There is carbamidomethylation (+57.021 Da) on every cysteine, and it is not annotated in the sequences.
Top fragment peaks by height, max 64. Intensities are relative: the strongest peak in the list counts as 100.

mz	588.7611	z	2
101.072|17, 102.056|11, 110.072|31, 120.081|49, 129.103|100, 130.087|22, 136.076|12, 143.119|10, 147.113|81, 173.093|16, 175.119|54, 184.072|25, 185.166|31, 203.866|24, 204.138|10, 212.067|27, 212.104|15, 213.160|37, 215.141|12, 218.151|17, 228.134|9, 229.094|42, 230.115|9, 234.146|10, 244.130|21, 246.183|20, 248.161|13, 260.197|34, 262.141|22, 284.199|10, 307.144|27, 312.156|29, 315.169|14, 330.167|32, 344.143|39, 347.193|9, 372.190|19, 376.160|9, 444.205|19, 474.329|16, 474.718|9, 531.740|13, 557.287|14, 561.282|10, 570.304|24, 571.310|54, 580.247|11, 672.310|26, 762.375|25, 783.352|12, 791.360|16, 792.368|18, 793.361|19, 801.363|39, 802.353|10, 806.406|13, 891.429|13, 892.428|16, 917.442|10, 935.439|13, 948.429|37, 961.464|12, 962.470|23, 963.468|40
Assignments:
147.113 → y1
307.144 → y2
444.205 → y3
557.287 → y4
672.310 → y5
801.363 → y6
948.429 → y7
474.718 → y7 2+
531.740 → y8 2+
229.094 → b2
376.160 → b3
129.103 → y1-H2O
130.087 → y1-NH3
783.352 → y6-H2O
212.067 → b2-NH3
580.247 → precursor-NH3 2+
102.056 → imm(E)
110.072 → imm(H)
120.081 → imm(F)
Putative peptide: NNFEDLHCK, confident
PTMs: only the fixed ones
Chemical formula: C49H73N15O17S
Precursor error: +4.0 ppm
Share of listed intensity explained: 39%
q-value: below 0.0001
Protein: Rab GTPase-activating protein 1-like (RABGAP1L, Q5R372)
Protein positions: 658-666
Taxon: Homo sapiens
Residues whose order the peaks leave open: none

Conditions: The sample comes from Homo sapiens. Left ventricular myocardial biopsies from patients with aortic valve stenosis, mitral valve regurgitation and healthy donor hearts were profiled by label-free proteomics to find disease- and sex-specific protein changes. Individual samples were measured on an Orbitrap Fusion, and a pooled reference peptide mix from all groups was measured on a Q Exactive HF-X. The sample: run type: pooled QC; method: Q Exactive HF-X, label-free data-dependent acquisition, unfractionated. Digest: trypsin. Acquired with HCD fragmentation.